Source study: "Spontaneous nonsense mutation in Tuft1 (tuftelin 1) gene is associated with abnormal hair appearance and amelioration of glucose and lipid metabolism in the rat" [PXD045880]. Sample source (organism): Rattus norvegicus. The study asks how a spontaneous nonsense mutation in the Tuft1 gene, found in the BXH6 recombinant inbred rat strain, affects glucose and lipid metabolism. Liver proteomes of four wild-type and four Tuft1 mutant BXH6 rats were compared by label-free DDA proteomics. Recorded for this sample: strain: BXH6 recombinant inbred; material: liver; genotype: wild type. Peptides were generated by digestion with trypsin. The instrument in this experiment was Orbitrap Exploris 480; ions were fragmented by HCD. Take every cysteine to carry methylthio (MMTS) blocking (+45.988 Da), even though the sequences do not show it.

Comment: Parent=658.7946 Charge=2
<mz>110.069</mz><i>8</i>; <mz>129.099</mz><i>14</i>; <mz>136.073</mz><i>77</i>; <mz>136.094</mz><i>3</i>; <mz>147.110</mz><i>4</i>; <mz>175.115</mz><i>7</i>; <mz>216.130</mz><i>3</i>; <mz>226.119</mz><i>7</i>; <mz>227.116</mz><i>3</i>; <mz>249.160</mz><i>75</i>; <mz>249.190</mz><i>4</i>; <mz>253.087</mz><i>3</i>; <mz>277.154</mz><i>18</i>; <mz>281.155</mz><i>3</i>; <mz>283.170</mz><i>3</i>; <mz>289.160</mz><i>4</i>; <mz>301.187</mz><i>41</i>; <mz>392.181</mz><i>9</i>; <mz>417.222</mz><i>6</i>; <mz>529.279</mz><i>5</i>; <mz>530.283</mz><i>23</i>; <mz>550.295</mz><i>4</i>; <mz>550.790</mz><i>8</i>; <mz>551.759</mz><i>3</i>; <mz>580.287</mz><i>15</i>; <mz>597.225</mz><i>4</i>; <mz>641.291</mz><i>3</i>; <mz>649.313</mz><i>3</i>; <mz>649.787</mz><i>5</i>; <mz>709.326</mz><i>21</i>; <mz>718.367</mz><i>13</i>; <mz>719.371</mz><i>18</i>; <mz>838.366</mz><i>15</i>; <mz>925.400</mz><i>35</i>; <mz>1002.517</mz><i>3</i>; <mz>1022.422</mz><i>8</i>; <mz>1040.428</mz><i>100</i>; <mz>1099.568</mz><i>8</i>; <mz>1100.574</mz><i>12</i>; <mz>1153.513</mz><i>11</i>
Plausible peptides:
1. YLDSEEYQNR - 0.99
Molecular formula: C56H81N15O22
Matched intensity: 53%
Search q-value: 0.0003
Residues whose order the peaks leave open: N9-R10
Fragment annotation: 289.160 is y2+; 417.222 is y3+; 580.287 is y4+; 709.326 is y5+; 838.366 is y6+; 925.400 is y7+; 1040.428 is y8+; 1153.513 is y9+; 277.154 is b2+; 392.181 is b3+; 1022.422 is y8-H2O+; 249.160 is a2+; 649.787 is precursor-H2O++